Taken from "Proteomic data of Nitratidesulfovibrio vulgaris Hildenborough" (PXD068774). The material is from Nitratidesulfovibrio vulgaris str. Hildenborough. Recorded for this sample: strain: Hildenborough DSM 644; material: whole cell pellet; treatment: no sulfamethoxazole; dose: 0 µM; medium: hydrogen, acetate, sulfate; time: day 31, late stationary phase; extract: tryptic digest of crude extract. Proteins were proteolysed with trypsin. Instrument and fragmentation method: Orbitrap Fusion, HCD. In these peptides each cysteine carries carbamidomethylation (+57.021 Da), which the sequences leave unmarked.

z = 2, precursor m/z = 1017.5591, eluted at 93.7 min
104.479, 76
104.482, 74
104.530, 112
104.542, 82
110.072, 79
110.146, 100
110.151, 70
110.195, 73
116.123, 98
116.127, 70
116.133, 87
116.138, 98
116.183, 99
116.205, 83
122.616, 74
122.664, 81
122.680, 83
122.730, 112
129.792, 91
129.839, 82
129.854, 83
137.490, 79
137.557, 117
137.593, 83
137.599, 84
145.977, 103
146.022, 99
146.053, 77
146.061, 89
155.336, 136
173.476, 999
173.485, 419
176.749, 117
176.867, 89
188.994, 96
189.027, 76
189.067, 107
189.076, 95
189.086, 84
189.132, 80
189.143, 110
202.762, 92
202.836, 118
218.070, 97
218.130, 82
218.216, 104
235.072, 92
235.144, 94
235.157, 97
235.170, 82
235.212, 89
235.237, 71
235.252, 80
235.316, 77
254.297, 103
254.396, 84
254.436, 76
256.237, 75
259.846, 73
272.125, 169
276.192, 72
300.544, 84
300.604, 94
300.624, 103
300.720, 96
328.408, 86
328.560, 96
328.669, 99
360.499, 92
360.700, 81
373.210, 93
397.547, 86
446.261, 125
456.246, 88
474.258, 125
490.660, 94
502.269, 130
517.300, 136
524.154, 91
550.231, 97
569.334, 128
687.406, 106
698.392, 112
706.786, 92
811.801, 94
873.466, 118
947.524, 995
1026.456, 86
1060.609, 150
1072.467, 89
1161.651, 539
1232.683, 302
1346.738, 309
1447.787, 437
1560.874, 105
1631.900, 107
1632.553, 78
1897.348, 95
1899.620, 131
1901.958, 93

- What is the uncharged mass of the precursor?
  The m/z less the proton mass (1.00728), all multiplied by 2, is 2033.104 Da.

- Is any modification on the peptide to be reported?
  No reportable modification.

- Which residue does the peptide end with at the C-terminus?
  Lysine (K)

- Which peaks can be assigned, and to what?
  {"446.26": "y4", "517.30": "y5", "687.41": "y7", "947.52": "y9", "1060.61": "y10", "1161.65": "y11", "1232.68": "y12", "1346.74": "y13", "1447.79": "y14", "1560.87": "y15", "1631.90": "y16", "189.09": "b2", "474.26": "b5", "873.47": "b9", "272.13": "b3-H2O", "456.25": "b5-H2O", "569.33": "b6-H2O", "373.21": "int. STLA", "502.27": "int. PYAVA"}

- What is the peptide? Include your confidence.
  TSTLALTNATLPYAVALADK 0.99

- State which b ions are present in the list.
  b2, b5 and b9.

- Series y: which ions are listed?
  y4, y5, y7, y9, y10, y11, y12, y13, y14, y15 and y16.

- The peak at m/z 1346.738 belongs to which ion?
  The ion y13 accounts for m/z 1346.738: the last 13 residues (NATLPYAVALADK), charge 1+.